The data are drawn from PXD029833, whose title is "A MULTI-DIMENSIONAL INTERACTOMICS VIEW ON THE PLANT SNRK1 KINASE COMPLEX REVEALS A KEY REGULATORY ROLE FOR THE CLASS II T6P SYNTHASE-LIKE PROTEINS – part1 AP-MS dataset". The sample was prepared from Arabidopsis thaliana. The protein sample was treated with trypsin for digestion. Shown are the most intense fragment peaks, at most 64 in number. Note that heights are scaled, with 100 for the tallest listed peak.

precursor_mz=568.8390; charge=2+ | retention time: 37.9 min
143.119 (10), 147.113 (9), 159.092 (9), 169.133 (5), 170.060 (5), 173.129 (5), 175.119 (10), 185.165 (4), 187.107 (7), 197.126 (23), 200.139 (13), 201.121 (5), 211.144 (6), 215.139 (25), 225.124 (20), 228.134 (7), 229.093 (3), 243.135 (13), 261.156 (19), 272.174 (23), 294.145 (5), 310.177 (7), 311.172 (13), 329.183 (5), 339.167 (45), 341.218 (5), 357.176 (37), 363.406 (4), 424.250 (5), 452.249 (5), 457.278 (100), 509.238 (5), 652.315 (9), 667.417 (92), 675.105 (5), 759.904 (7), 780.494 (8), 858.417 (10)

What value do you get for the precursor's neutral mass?
1135.663 Da [(m/z − 1.00728) × 2].

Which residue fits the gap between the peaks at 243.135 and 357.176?
With a residue mass of 114.043, asparagine (N) matches the gap of 114.041.

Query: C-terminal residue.
The residue is lysine (K).

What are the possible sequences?
ELNIPIPVNK
Reliability: 0.99

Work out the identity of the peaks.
{"147.11": "y1", "261.16": "y2", "457.28": "y4", "667.42": "y6", "780.49": "y7", "243.14": "b2", "357.18": "b3", "225.12": "b2-H2O", "339.17": "b3-H2O", "452.25": "b4-H2O", "215.14": "a2", "329.18": "a3", "200.14": "internal LN-CO", "211.14": "internal IP", "228.13": "internal LN", "311.17": "internal PVN", "341.22": "internal LNI"}

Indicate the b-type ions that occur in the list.
b2 and b3.

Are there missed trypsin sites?
None were missed.